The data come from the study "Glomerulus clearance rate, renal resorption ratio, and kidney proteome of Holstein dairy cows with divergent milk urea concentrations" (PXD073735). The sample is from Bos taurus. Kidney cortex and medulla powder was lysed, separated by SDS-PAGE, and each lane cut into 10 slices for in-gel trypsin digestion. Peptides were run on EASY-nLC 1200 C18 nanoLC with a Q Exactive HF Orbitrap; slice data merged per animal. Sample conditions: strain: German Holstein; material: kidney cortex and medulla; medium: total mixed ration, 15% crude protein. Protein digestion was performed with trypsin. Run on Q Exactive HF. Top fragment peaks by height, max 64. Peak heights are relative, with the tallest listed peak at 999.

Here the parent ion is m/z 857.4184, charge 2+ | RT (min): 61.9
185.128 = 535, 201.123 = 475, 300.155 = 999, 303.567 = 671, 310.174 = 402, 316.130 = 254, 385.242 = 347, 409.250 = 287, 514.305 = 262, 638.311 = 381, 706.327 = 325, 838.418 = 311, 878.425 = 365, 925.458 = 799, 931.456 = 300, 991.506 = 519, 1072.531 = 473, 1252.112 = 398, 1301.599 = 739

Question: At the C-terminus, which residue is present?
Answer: Lysine, K.

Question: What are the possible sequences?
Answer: LADINDFSTVNDVYK - 0.99

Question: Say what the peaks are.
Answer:
b2: 185.128
internal TV: 201.123
b3: 300.155
y2: 310.174
y3: 409.250
y5: 638.311
y7: 838.418
y8: 925.458
y9: 1072.531
y11: 1301.599

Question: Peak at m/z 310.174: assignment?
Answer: m/z 310.174 = y2; the last 2 residues (YK), charge 1+.